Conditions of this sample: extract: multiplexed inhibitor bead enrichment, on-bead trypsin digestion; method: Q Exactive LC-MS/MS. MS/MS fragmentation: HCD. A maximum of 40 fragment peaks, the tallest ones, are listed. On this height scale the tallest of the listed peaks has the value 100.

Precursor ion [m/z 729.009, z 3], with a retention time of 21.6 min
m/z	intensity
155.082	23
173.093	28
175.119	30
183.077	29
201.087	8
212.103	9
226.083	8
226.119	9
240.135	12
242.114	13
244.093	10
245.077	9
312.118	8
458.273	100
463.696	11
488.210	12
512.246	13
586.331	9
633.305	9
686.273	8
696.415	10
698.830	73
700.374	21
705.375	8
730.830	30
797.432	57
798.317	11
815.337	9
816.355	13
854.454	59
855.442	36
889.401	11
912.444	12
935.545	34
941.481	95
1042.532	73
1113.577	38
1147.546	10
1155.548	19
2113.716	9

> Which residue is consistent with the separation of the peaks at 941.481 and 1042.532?
The spacing of 101.051 matches threonine (T), whose residue mass is 101.048.

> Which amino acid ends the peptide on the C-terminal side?
R (arginine).

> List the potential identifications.
EAEDKENQQATSGPNQPSVR (0.90)

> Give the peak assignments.
mz,ion
175.119,y1
458.273,y4
586.331,y5
700.374,y6
797.432,y7
854.454,y8
941.481,y9
1042.532,y10
1113.577,y11
201.087,b2
183.077,b2-H2O
312.118,b3-H2O
463.696,b8-H2O^2
173.093,a2
155.082,internal-GP
212.103,internal-PN
226.083,internal-EN-H2O
226.119,internal-QP
242.114,internal-SGP
244.093,internal-EN
245.077,internal-ED

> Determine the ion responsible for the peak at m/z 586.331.
m/z 586.331 is y5: the last 5 residues (QPSVR), charge 1+.

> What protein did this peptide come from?
Y-box-binding protein 3 (YBX3, P16989), residues 307 to 326.